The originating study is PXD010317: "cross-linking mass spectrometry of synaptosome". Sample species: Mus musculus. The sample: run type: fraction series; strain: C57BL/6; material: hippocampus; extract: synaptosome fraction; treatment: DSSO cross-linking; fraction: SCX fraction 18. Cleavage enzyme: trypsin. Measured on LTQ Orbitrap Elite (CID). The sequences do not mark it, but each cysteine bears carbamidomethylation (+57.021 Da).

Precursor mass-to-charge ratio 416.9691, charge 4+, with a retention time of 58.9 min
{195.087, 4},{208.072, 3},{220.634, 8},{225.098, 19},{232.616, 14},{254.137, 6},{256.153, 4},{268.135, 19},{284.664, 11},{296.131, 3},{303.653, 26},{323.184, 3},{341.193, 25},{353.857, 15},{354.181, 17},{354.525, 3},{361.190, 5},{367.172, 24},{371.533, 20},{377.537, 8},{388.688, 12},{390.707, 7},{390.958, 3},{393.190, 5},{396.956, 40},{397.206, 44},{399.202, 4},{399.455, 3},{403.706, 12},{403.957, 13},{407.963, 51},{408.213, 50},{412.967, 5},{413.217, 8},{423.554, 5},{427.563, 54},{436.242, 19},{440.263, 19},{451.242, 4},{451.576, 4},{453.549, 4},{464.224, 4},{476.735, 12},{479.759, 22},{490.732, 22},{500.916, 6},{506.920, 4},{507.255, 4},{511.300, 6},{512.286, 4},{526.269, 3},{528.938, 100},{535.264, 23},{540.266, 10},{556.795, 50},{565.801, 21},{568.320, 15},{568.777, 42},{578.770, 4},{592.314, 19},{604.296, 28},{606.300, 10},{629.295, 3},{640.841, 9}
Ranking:
1) SHAAPAATSGFVGAVGHK, 0.99
Elemental formula: C73H113N23O22
Calculated mass: 1663.8431 Da
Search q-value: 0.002
Observed mass: 1663.847 Da
Residues whose order the peaks leave open: S1-H2, G10-V12, G16-H17
Peak annotations: y3+ +GHK 341.193 | y4+ +V 440.263 | y4++ 220.634 | y5+ +A 511.300 | y5++ 256.153 | y6+ +G 568.320 | y6++ 284.664 | y9++ +GFV 436.242 | y10++ +S 479.759 | y11+++ +T 353.857 | y12++ +A 565.801 | y12+++ 377.537 | b2+ +SH 225.098 | b4+ +AA 367.172 | b5+ +P 464.224 | b5++ 232.616 | b6+ +A 535.264 | b6++ 268.135 | b7+ +A 606.300 | b7++ 303.653 | b17+++ 506.920 | y3-H2O+ 323.184 | y12-H2O++ 556.795 | y13-H2O++ 592.314 | y14-H2O++ 640.841 | b9-H2O++ 388.688 | b11-H2O++ 490.732 | b12-H2O++ 540.266 | b13-H2O++ 568.777 | b14-H2O++ 604.296 | int GH 195.087 | b17+++ M+1 507.255